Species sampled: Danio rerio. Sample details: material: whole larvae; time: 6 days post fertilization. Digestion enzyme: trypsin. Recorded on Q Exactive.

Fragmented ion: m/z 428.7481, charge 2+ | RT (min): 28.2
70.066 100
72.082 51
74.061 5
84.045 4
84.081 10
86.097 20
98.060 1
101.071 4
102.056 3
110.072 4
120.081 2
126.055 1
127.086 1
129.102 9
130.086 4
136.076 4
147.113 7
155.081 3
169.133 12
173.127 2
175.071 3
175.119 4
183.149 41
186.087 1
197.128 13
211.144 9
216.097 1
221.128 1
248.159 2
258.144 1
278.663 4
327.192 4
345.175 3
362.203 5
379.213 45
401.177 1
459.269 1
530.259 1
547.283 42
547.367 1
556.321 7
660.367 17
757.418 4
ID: VPIGQNTK
Match probability: 99%
Next best: none
Formula: C37H65N11O12; Monoisotopic mass: 855.4814 Da; Error: +0.3 ppm; Intensity explained: 90%; Cleavages seen: 6 of 7; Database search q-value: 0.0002; Species: Danio rerio; Precursor neutral mass: 855.482 Da; Order not fixed by the main ion series: G4-Q5
Peak identities: imm. P = 70.066, imm. V = 72.082, imm. T = 74.061, imm. Q-NH3 = 84.045, imm. K-NH3 = 84.081, imm. L/I = 86.097, imm. Q = 101.071, y1-H2O = 129.102, y1-NH3 = 130.086, y1 = 147.113, a2 = 169.133, internal PI-CO = 183.149, internal GQ = 186.087, b2 = 197.128, internal PI = 211.144, internal NT = 216.097, y2 = 248.159, y3-NH3 = 345.175, y3 = 362.203, y7^2+ = 379.213, internal GQNT = 401.177, y5-NH3 = 530.259, y5 = 547.283, y6 = 660.367, y7 = 757.418